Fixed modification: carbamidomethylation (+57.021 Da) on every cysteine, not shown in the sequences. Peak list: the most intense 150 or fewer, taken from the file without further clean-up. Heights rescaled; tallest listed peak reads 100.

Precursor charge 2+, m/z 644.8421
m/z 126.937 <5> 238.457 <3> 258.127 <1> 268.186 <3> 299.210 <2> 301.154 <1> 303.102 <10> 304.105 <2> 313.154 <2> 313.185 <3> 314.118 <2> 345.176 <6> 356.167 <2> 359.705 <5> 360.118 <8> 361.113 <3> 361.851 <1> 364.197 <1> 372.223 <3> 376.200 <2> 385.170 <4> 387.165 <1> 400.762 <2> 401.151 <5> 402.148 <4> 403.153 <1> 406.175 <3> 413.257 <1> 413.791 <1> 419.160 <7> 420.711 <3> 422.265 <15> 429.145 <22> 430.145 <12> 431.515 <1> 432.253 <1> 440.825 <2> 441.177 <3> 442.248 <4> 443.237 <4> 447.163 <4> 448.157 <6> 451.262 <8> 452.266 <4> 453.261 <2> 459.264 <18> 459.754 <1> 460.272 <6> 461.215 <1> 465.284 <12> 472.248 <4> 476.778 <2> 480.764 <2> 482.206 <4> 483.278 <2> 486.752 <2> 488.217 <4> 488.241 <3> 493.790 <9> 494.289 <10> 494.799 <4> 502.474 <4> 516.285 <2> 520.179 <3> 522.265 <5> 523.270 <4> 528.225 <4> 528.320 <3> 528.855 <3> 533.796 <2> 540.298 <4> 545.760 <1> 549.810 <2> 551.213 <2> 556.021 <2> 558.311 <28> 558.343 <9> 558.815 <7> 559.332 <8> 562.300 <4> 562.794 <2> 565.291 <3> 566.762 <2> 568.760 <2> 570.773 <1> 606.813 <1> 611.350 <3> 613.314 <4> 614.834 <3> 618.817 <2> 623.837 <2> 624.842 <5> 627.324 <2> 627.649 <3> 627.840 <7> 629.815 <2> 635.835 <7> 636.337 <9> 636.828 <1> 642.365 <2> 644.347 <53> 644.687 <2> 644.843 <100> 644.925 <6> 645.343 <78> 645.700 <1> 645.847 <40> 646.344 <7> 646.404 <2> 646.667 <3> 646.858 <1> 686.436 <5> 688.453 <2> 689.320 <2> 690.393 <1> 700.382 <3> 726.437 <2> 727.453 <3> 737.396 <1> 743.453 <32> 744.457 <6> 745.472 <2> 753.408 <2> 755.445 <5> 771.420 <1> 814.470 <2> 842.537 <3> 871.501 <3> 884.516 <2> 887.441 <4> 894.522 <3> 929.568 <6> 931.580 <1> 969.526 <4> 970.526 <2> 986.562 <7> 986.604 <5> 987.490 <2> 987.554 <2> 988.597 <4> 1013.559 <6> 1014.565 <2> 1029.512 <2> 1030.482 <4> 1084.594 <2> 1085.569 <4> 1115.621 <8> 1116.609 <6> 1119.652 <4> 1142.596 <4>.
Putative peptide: (ac)-MEGSVGKVGGLGR
ID confidence: 0.99
Error: +7.1 ppm
Matched intensity: 55%
Bond coverage: 9 of 12
Precursor neutral mass: 1287.670 Da
Residues whose order the peaks leave open: G10-R13
Annotated peaks: 459.26 -> y5 | 558.34 -> y6 | 686.44 -> y7 | 743.45 -> y8 | 372.22 -> y8(2+) | 842.54 -> y9 | 929.57 -> y10 | 465.28 -> y10(2+) | 986.56 -> y11 | 493.79 -> y11(2+) | 1115.62 -> y12 | 558.31 -> y12(2+) | 303.10 -> b2 | 360.12 -> b3 | 447.16 -> b4 | 887.44 -> b9 | 442.25 -> y5-NH3 | 726.44 -> y8-NH3 | 413.26 -> y9-NH3(2+) | 549.81 -> y12-NH3(2+) | 429.15 -> b4-H2O | 419.16 -> a4 | 635.84 -> precursor-H2O(2+) | 636.34 -> precursor-NH3(2+) | 644.84 -> precursor(2+) | 301.15 -> internal GSVG | 304.11 -> b2 13C | 430.15 -> b4-H2O 13C | 494.29 -> y11(2+) 13C | 558.82 -> y12(2+) 13C | 645.34 -> precursor(2+) 13C | 645.85 -> precursor(2+) 13C2 | 646.34 -> precursor(2+) 13C3 | 744.46 -> y8 13C

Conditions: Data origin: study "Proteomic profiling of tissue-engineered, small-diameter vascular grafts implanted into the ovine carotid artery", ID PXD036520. The sample material stems from Ovis aries. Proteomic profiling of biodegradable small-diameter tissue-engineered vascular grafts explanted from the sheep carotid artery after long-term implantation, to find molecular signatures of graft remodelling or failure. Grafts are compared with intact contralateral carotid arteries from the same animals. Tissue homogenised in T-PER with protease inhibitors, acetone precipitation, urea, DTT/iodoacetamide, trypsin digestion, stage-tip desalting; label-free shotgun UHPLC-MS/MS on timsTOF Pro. Protein cleavage by trypsin. Recorded on timsTOF Pro.